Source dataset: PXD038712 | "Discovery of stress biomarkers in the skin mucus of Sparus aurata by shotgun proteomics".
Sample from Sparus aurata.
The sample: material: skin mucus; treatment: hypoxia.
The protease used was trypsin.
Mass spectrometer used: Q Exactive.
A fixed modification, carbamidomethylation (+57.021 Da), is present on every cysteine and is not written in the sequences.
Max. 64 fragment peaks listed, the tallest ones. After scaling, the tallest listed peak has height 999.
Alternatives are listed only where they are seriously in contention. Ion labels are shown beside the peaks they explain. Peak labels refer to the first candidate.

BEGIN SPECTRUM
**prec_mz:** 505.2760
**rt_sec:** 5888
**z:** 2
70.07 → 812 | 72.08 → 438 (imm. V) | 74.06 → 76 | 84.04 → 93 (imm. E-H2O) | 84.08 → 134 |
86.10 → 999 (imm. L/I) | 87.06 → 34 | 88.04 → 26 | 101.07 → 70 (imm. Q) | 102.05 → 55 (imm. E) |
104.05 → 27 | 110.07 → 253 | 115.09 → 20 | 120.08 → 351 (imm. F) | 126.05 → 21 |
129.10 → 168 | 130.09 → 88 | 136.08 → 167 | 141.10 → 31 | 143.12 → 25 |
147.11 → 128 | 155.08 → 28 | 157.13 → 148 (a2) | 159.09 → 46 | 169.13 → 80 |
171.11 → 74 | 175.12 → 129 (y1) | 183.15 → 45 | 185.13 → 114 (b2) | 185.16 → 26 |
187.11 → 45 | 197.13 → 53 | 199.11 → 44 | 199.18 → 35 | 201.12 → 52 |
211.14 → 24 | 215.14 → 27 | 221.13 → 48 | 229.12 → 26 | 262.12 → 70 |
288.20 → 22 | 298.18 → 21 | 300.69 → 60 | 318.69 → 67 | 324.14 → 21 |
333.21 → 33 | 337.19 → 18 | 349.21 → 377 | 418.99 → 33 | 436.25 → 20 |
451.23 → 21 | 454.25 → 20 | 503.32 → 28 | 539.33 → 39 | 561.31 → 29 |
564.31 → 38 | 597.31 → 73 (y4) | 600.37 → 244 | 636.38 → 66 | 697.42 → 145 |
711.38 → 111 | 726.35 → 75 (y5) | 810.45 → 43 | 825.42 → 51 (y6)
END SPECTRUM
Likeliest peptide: ALVEFFQR
Reliability: 0.65
Close rivals: TPVFIFER selected as M+1 - 0.10
Precursor neutral mass: 1008.537 Da